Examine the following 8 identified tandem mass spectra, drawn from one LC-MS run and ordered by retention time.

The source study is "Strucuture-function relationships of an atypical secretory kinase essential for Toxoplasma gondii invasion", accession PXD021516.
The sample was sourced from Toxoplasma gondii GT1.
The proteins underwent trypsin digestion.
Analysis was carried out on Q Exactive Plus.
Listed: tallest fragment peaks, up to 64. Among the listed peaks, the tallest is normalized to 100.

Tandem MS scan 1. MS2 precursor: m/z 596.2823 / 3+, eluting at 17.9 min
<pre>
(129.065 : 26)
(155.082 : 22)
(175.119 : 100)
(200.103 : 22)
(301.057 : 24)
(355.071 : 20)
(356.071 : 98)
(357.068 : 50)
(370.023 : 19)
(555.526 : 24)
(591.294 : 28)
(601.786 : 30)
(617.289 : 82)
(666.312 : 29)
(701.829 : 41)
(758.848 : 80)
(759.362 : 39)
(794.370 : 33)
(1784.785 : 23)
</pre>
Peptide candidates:
1. GAAANAEGTEEAPGETRR [90%]
Elemental formula: C70H115N25O30
Theoretical neutral mass: 1785.8242 Da
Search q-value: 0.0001
Observed mass: 1785.825 Da
Ions assigned: 175.119 -> y1; 601.786 -> y11 2+; 666.312 -> y12 2+; 701.829 -> y13 2+; 758.848 -> y14 2+; 794.370 -> y15 2+; 129.065 -> b2; 200.103 -> b3; 155.082 -> int PG

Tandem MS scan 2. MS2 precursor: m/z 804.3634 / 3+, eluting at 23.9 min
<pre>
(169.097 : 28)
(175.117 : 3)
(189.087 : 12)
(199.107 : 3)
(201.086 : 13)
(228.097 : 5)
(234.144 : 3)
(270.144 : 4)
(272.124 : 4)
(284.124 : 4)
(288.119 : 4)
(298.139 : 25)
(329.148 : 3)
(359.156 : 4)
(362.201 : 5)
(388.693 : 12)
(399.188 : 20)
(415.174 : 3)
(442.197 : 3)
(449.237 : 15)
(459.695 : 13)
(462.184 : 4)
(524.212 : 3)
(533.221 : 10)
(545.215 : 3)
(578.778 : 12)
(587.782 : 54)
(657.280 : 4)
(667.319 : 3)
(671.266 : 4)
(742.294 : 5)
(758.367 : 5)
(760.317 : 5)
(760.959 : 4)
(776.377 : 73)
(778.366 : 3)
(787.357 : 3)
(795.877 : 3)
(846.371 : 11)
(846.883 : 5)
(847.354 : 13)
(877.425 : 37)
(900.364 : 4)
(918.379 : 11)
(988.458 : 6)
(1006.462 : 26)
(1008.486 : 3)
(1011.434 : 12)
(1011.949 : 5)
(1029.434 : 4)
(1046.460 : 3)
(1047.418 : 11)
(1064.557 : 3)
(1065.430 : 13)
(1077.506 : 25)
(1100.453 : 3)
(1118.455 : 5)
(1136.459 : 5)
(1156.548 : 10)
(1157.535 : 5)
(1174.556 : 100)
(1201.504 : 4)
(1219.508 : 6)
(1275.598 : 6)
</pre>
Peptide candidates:
1. TSGTDTGSASAEATPAETPTESGASK [90%]
Elemental formula: C95H155N27O46
Theoretical neutral mass: 2410.0620 Da
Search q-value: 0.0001
Observed mass: 2410.068 Da
Ions assigned: 234.144 -> y2; 362.201 -> y4; 449.237 -> y5; 776.377 -> y8; 388.693 -> y8 2+; 877.425 -> y9; 1006.462 -> y10; 1077.506 -> y11; 1174.556 -> y12; 587.782 -> y12 2+; 1275.598 -> y13; 189.087 -> b2; 462.184 -> b5; 1065.430 -> b12; 1136.459 -> b13; 758.367 -> y8-H2O; 988.458 -> y10-H2O; 1156.548 -> y12-H2O; 1157.535 -> y12-NH3; 578.778 -> y12-H2O 2+; 228.097 -> b3-H2O; 329.148 -> b4-H2O; 545.215 -> b6-H2O; 760.317 -> b9-H2O; 918.379 -> b11-H2O; 1047.418 -> b12-H2O; 1118.455 -> b13-H2O; 1219.508 -> b14-H2O; 169.097 -> int PA; 199.107 -> int TP; 201.086 -> int AE; 270.144 -> int ATP; 272.124 -> int AEA; 288.119 -> int SAE; 298.139 -> int PAE; 359.156 -> int ASAE; 399.188 -> int EATP

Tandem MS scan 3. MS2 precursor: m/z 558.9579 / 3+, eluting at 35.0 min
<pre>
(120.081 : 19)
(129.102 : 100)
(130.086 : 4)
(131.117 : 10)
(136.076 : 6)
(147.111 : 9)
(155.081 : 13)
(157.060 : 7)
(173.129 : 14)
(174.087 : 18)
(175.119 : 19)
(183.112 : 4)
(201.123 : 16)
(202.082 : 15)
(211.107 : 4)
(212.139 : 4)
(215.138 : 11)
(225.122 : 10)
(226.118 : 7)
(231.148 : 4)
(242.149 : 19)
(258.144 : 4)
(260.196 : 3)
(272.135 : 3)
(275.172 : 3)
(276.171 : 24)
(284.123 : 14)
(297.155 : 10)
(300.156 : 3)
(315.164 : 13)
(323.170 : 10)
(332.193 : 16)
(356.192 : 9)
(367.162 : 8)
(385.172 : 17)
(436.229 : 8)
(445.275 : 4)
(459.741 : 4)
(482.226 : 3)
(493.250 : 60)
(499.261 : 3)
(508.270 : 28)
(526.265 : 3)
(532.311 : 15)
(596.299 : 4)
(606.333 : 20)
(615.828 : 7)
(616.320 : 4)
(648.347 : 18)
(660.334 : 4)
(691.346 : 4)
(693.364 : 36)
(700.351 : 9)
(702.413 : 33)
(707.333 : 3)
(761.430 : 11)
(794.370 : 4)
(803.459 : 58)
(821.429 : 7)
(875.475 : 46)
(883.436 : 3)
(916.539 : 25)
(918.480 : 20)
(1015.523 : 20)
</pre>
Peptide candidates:
1. FKPGETPPQSLGFNR [99%]
Elemental formula: C76H115N21O22
Theoretical neutral mass: 1673.8526 Da
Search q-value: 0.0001
Observed mass: 1673.852 Da
Ions assigned: 175.119 -> y1; 436.229 -> y3; 493.250 -> y4; 606.333 -> y5; 693.364 -> y6; 821.429 -> y7; 918.480 -> y8; 459.741 -> y8 2+; 1015.523 -> y9; 508.270 -> y9 2+; 700.351 -> y13 2+; 276.171 -> b2; 660.334 -> b6; 272.135 -> y2-NH3; 499.261 -> y9-H2O 2+; 691.346 -> y13-H2O 2+; 356.192 -> b3-NH3; 526.265 -> b10-H2O 2+; 258.144 -> int SLG; 284.123 -> int PGE; 323.170 -> int PPQ; 385.172 -> int PGET; 482.226 -> int PGETP; 120.081 -> immonium F
Probably mixed in: NSLTGLSIGGAK, 2+, precursor 559.31. Ions: 147.111 -> y1; 202.082 -> b2; 275.172 -> y3; 315.164 -> b3; 332.193 -> y4; 445.275 -> y5; 532.311 -> y6; 702.413 -> y8; 803.459 -> y9; 916.539 -> y10

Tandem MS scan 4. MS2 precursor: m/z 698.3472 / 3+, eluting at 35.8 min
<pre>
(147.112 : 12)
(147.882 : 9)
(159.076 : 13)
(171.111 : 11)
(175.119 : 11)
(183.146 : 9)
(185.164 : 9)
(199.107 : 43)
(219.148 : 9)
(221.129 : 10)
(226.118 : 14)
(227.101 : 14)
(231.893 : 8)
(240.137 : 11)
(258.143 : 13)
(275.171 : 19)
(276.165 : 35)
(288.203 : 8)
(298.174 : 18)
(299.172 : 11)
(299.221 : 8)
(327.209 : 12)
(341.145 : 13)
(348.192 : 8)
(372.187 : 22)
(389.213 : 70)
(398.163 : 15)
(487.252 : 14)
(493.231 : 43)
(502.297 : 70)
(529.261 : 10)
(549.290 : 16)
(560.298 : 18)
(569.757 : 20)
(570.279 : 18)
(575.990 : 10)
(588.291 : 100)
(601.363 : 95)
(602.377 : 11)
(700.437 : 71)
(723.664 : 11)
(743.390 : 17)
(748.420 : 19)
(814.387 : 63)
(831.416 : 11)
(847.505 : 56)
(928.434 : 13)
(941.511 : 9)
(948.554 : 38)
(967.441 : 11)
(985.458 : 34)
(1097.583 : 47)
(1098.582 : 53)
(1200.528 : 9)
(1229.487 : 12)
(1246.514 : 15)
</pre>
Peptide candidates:
1. RAVC[+57.0215]TPENGC[+57.0215]TFVVLNQK [99%]
Elemental formula: C88H145N27O28S2
Theoretical neutral mass: 2092.0194 Da
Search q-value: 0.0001
Observed mass: 2092.020 Da
Ions assigned: 147.112 -> y1; 275.171 -> y2; 389.213 -> y3; 502.297 -> y4; 601.363 -> y5; 700.437 -> y6; 847.505 -> y7; 948.554 -> y8; 327.209 -> b3; 487.252 -> b4; 588.291 -> b5; 814.387 -> b7; 928.434 -> b8; 985.458 -> b9; 493.231 -> b9 2+; 1246.514 -> b11; 258.143 -> y2-NH3; 372.187 -> y3-NH3; 570.279 -> b5-H2O; 967.441 -> b9-H2O; 1229.487 -> b11-NH3; 299.221 -> a3; 560.298 -> a5; 171.111 -> int AV; 199.107 -> int TP; 227.101 -> int PE; 341.145 -> int PEN; 348.192 -> int TFV; 398.163 -> int PENG

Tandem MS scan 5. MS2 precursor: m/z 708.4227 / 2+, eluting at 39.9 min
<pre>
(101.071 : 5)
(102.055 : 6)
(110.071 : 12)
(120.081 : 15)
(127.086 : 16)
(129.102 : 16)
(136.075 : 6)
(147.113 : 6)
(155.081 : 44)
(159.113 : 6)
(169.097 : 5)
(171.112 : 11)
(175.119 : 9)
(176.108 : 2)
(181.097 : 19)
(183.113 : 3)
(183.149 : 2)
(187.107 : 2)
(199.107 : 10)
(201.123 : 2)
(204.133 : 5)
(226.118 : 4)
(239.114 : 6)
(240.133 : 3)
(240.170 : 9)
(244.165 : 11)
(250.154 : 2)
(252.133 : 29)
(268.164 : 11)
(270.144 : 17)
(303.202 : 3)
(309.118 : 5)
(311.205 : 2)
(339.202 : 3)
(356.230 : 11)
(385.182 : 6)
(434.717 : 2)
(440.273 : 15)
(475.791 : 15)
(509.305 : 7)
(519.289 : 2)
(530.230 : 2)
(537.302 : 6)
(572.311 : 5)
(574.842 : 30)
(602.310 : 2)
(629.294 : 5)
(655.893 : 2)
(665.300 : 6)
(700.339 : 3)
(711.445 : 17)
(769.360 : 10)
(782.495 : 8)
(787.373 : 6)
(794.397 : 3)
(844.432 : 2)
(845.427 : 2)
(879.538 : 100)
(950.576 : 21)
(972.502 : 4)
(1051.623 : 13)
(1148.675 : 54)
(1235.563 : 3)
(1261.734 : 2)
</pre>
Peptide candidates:
1. GPIPTAPAPQIVVR [99%]
Elemental formula: C65H110N18O17
Theoretical neutral mass: 1414.8296 Da
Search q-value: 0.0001
Observed mass: 1414.831 Da
Ions assigned: 175.119 -> y1; 711.445 -> y6; 879.538 -> y8; 440.273 -> y8 2+; 950.576 -> y9; 475.791 -> y9 2+; 1051.623 -> y10; 1148.675 -> y11; 574.842 -> y11 2+; 155.081 -> b2; 268.164 -> b3; 537.302 -> b6; 356.230 -> y3-NH3; 250.154 -> b3-H2O; 519.289 -> b6-H2O; 127.086 -> a2; 240.170 -> a3; 509.305 -> a6; 169.097 -> int AP; 171.112 -> int PT-CO; 181.097 -> int PT-H2O; 199.107 -> int PT; 226.118 -> int PQ; 240.133 -> int APA; 252.133 -> int PTA-H2O; 270.144 -> int PTA; 339.202 -> int PQI; 101.071 -> immonium Q

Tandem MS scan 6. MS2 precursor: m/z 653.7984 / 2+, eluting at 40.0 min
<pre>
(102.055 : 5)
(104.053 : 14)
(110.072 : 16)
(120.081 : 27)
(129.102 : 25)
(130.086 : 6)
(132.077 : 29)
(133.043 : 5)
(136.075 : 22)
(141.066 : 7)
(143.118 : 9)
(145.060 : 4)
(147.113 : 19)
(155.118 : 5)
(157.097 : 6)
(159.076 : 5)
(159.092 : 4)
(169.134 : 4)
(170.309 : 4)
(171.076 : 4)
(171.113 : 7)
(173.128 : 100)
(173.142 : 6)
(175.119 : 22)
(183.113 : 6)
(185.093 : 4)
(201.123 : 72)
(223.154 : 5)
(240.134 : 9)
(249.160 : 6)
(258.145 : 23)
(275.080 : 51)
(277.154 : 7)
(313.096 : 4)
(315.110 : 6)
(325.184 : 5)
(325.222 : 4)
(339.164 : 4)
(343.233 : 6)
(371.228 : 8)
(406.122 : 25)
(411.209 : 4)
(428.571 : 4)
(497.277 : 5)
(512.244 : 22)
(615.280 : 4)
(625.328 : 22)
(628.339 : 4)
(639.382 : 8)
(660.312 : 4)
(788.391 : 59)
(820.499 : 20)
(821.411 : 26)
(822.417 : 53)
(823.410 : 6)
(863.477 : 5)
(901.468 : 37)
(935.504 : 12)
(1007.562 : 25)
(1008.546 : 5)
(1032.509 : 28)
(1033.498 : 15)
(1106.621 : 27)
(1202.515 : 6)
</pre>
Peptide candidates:
1. NC[+57.0215]MLYIYSSR [99%]
Elemental formula: C56H87N15O17S2
Theoretical neutral mass: 1305.5846 Da
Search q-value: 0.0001
Observed mass: 1305.582 Da
Ions assigned: 175.119 -> y1; 512.244 -> y4; 625.328 -> y5; 788.391 -> y6; 901.468 -> y7; 1032.509 -> y8; 275.080 -> b2; 406.122 -> b3; 104.053 -> immonium M; 133.043 -> immonium C(cam); 136.075 -> immonium Y

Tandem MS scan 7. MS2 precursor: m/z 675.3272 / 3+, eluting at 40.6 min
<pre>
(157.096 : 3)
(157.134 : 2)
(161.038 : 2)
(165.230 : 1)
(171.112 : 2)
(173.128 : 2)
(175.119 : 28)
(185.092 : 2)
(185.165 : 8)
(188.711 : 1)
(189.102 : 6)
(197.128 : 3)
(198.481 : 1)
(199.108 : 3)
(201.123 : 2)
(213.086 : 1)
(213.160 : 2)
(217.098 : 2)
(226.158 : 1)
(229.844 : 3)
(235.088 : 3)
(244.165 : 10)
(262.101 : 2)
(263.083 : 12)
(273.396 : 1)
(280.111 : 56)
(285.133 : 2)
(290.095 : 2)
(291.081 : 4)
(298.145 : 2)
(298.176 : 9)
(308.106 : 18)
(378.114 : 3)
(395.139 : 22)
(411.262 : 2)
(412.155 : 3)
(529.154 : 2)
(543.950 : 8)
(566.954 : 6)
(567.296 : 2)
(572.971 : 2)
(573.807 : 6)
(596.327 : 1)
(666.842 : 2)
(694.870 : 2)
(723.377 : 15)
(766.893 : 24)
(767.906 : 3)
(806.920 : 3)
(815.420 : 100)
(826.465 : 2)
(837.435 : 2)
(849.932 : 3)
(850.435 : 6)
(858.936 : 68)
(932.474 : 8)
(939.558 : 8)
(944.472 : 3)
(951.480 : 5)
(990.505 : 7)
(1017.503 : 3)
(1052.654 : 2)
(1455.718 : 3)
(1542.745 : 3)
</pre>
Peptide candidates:
1. C[+57.0215]FSPSGLERPQGTGFLDR [99%]
Elemental formula: C87H134N26O28S
Theoretical neutral mass: 2022.9582 Da
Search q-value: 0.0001
Observed mass: 2022.960 Da
Ions assigned: 175.119 -> y1; 990.505 -> y9; 573.807 -> y10 2+; 694.870 -> y12 2+; 723.377 -> y13 2+; 766.893 -> y14 2+; 815.420 -> y15 2+; 543.950 -> y15 3+; 858.936 -> y16 2+; 932.474 -> y17 2+; 308.106 -> b2; 395.139 -> b3; 806.920 -> y15-NH3 2+; 849.932 -> y16-H2O 2+; 850.435 -> y16-NH3 2+; 290.095 -> b2-H2O; 280.111 -> a2; 157.096 -> int SP-CO; 171.112 -> int GL; 185.092 -> int SP

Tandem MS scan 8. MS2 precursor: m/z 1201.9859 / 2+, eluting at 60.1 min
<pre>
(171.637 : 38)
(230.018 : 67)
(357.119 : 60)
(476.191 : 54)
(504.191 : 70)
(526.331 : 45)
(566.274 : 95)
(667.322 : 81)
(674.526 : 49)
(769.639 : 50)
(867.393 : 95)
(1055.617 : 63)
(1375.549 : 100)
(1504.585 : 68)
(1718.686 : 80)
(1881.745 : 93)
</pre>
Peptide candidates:
1. EGMGFYDVEDMFDAETPMYR [90%]
Elemental formula: C105H147N23O36S3
Theoretical neutral mass: 2401.9541 Da
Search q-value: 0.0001
Observed mass: 2401.957 Da
Ions assigned: 566.274 -> y4; 667.322 -> y5; 867.393 -> y7; 1375.549 -> y11; 1504.585 -> y12; 1718.686 -> y14; 1881.745 -> y15; 357.119 -> b4-H2O; 504.191 -> b5-H2O